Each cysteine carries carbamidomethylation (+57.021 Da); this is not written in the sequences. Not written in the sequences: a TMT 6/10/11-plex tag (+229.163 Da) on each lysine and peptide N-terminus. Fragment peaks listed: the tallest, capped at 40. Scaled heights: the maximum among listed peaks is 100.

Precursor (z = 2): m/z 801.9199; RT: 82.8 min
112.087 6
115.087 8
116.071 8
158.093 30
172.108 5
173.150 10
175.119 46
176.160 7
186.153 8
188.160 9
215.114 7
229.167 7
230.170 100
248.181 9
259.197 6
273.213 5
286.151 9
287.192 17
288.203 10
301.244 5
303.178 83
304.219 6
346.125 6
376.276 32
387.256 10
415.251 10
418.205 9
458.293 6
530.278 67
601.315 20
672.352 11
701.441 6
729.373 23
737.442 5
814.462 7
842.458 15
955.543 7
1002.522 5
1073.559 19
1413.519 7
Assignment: GQDAAGIITEDAGR, 99%
Modifications: only the fixed ones | Formula: C63[13C]4H112N19[15N]O25 | Matched intensity: 77%
Peaks accounted for:
112.087,imm. R-NH3
158.093,y1-NH3+
175.119,y1+
215.114,y2-NH3+
230.170,whole tag
259.197,a1+
286.151,y3-NH3+
287.192,b1+
303.178,y3+
346.125,internal-TED
387.256,a2+
415.251,b2+
418.205,y4+
530.278,b3+
601.315,b4+
672.352,b5+
729.373,b6+
814.462,a7+
842.458,b7+
955.543,b8+
1002.522,y10+
1073.559,y11+

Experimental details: The biological material was derived from Emiliania huxleyi. Enzyme used for proteolysis: trypsin. The measurements used Q Exactive HF as the mass spectrometer and HCD for fragmentation.